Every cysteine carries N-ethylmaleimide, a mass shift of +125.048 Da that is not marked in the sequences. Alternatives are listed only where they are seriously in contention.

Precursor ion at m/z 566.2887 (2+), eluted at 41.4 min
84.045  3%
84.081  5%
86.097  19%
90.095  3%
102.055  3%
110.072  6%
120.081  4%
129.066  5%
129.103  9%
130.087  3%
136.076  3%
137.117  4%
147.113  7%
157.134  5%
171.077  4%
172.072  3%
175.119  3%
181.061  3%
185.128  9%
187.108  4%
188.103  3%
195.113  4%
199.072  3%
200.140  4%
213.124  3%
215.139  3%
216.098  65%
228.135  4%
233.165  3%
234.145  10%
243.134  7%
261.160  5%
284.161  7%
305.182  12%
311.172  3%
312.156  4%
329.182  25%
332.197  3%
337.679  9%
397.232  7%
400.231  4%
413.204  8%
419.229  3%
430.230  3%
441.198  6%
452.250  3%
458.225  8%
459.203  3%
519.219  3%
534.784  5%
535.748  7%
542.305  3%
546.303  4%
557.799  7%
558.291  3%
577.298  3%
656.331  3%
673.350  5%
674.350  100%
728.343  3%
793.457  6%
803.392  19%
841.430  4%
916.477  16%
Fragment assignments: y1 = 185.128; y3 = 419.229; y5 = 577.298; y6 = 674.350; y6++ = 337.679; y7 = 803.392; y8 = 916.477; b2 = 216.098; b3 = 329.182; b4 = 458.225; b2-NH3 = 199.072; b3-H2O = 311.172; b3-NH3 = 312.156; b4-NH3 = 441.198; a2 = 188.103; a4 = 430.230; internal-NL-CO = 200.140; internal-LE-CO = 215.139; internal-NL = 228.135; internal-LE = 243.134; immonium E-H2O = 84.045; immonium L/I = 86.097; immonium E = 102.055; immonium Y = 136.076
Candidate: TNLEPGTAYR[+10.0083] (99%)
Modified residues: a heavy SILAC label on R10; Elemental formula: C42[13C]6H76N10[15N]4O17; Monoisotopic mass: 1130.5596 Da; Error: +2.9 ppm; Explained intensity: 63%; Bonds covered: 6 of 9; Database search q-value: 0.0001; Protein: Host cell factor (Hcf, Q9V4C8); Neutral mass: 1130.563 Da; Order not shown by the fragments: T1-N2, G6-T7, A8-Y9

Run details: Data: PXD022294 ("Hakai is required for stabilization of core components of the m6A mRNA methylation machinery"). Sample origin: Drosophila melanogaster. Experimental condition: strain: S2R+; material: cells; silac mix: Hakai knockdown (heavy) vs lacZ control knockdown (light), forward. Protein digestion was performed with trypsin. Instrument used: Q Exactive Plus. Fragmentation used: HCD.